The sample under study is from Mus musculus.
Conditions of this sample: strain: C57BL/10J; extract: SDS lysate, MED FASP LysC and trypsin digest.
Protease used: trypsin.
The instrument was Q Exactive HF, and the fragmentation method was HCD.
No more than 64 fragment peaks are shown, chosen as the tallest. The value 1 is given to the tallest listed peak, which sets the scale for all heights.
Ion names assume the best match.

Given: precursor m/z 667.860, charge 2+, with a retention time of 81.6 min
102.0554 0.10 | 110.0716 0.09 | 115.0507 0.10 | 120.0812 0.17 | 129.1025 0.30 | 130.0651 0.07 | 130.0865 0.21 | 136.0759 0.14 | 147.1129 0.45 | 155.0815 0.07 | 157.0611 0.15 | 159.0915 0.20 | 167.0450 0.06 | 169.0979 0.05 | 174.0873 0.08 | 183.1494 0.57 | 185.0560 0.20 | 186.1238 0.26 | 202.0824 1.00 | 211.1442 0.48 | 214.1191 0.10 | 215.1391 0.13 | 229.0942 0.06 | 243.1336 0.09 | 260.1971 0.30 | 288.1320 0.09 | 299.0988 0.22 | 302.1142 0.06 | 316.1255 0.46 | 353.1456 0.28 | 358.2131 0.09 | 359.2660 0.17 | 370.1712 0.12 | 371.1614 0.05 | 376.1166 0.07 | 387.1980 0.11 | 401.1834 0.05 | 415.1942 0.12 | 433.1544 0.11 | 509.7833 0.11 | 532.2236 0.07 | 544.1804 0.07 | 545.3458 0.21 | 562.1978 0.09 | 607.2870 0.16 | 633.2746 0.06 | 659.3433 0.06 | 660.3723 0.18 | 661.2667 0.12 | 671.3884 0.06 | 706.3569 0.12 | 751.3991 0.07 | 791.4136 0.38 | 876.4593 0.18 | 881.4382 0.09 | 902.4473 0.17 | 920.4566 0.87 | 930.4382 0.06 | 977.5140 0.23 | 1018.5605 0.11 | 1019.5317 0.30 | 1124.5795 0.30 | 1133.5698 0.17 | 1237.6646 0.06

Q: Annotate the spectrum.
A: 183.15 -> a2 | 211.14 -> b2 | 147.11 -> y1 | 129.10 -> y1-H2O | 1124.58 -> y10 | 977.51 -> y9 | 130.09 -> y1-NH3 | 876.46 -> y8 | 120.08 -> imm(F) | 607.29 -> y5 | 706.36 -> y6 | 358.21 -> b3 | 1237.66 -> y11 | 659.34 -> parent-NH3²⁺

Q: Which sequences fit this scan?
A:
* PLFTGLVTQCQK, 99%

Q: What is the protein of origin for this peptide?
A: NAD(P)H-hydrate epimerase (Naxe, Q8K4Z3), residues 143 to 154.

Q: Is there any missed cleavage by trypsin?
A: The peptide contains none.